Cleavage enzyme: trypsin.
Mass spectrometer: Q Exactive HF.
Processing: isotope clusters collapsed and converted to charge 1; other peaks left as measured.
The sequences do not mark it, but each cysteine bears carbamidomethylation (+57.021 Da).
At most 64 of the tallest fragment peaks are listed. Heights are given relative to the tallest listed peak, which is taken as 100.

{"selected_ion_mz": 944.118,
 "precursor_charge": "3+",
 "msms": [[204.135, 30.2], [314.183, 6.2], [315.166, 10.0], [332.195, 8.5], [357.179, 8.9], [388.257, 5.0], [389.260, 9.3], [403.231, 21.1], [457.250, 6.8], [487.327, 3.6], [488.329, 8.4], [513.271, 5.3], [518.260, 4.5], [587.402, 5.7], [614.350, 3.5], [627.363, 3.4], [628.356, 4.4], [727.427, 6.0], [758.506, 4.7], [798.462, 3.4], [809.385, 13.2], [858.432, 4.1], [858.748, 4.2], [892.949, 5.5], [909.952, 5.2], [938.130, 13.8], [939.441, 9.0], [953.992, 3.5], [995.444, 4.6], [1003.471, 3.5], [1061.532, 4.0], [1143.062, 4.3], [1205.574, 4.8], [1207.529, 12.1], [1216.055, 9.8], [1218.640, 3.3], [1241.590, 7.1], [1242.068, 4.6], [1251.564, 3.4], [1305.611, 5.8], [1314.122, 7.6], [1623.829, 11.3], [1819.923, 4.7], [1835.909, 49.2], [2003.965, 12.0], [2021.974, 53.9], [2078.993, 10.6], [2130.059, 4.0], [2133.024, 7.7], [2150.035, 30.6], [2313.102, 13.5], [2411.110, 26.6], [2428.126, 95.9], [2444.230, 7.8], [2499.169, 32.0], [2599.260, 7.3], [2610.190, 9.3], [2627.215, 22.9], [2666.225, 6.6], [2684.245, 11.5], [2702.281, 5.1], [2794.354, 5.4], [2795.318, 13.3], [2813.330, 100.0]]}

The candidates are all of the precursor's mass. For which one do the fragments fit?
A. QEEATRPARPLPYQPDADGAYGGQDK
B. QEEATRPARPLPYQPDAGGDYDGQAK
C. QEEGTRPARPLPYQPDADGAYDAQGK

Chosen: C (QEEGTRPARPLPYQPDADGAYDAQGK). b and y ions that find a matching peak: 3 for A, 8 for B and 20 for C.

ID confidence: 99%
Peaks accounted for:
mz,ion
204.14,y2
314.18,y3-H2O
315.17,y3-NH3
332.20,y3
403.23,y4
518.26,y5
809.39,y8
909.95,b16-NH3 2+
995.44,y10
1205.57,b22-H2O 2+
1207.53,y12
1218.64,b11-NH3
1305.61,b24-NH3 2+
1314.12,b24 2+
1623.83,b14
1835.91,b16
2003.97,b18-H2O
2021.97,b18
2078.99,b19
2133.02,b20-NH3
2150.04,b20
2313.10,b21
2411.11,b22-NH3
2428.13,b22
2444.23,y23
2499.17,b23
2610.19,b24-NH3
2627.22,b24
2666.23,b25-H2O
2684.25,b25
2702.28,y25